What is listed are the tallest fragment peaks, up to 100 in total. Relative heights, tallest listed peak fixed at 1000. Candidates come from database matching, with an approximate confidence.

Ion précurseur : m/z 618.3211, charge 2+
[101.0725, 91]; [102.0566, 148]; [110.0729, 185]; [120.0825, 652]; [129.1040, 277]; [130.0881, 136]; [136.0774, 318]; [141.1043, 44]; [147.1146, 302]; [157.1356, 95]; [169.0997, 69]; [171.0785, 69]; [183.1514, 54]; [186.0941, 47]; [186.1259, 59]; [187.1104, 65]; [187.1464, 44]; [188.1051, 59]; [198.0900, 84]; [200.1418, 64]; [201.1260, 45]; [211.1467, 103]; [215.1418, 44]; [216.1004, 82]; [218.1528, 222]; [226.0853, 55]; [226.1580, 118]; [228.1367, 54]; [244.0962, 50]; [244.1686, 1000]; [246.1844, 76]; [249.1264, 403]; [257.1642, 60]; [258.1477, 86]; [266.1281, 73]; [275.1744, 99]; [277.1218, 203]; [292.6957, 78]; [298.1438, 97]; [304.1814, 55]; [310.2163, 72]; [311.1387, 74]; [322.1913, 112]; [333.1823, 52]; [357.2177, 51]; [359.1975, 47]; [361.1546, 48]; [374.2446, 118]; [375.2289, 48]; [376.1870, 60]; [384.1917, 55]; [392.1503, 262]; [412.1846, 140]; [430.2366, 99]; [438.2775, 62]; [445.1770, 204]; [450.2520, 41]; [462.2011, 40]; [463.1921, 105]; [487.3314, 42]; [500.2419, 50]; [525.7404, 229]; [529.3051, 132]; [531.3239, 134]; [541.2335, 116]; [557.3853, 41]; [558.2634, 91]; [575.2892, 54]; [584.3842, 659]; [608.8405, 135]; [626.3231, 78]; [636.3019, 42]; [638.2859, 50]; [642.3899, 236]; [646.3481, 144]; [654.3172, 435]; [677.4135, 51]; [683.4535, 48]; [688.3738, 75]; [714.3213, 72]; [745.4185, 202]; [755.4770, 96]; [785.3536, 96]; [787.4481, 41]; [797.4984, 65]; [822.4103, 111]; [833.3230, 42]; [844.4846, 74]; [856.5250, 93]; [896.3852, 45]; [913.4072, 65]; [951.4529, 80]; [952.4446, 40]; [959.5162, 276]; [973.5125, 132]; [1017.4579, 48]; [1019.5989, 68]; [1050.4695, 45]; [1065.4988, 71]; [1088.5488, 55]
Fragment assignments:
ion	m/z
y1 +K	147.1146
y2 +V	246.1844
y3 +E	375.2289
y5 +GV	531.3239
y6 +D	646.3481
y7 +V	745.4185
y8 +V	844.4846
y9 +D	959.5162
b2 +FE	277.1218
b3 +D	392.1503
y1-H2O	129.1040
y1-NH3	130.0881
y3-H2O	357.2177
a2	249.1264
imm. E	102.0566
imm. F	120.0825
Leading candidate: FEDVVDGVEVK, 99%
Modifications: none
Error: +15.8 ppm
Bond coverage: 8 of 10

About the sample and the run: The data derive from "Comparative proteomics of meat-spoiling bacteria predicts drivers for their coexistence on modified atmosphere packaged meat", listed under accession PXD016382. Proteins were digested with trypsin. How were the spectra acquired? On Q Exactive HF-X, using HCD.